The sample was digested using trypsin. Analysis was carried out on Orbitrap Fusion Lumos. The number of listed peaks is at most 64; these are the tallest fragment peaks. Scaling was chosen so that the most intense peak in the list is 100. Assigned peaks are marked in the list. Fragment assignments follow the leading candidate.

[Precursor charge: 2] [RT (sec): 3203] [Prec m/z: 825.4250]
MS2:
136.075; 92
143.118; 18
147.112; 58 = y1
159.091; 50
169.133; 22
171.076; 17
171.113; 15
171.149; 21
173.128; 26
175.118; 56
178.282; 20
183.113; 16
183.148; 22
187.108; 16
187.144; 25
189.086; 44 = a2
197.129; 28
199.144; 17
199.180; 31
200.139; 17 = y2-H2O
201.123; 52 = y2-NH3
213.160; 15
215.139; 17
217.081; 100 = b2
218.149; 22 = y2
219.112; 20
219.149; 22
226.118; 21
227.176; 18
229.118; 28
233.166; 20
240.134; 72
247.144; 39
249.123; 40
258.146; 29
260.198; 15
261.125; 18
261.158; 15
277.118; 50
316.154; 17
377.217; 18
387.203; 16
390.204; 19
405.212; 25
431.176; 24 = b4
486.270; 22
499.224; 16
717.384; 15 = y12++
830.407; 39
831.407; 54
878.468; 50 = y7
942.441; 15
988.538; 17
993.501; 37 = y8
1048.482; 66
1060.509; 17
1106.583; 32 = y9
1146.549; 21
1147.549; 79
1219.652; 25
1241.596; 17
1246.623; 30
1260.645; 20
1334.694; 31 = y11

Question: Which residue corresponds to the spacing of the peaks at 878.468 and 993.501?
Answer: Difference 115.033, in line with aspartate (D) (residue mass 115.027).

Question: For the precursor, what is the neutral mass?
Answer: 1648.835 Da. Working: subtract the proton mass 1.00728 from the m/z, then multiply by 2.

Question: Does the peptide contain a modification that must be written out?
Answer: No modifications to list.

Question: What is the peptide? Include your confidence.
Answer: {"SEVDLLDIRDEFAK": "secure"}

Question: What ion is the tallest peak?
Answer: m/z 217.081 is labelled b2, which refers to the first 2 residues (SE), charge 1+.

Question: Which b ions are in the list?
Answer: b2 and b4.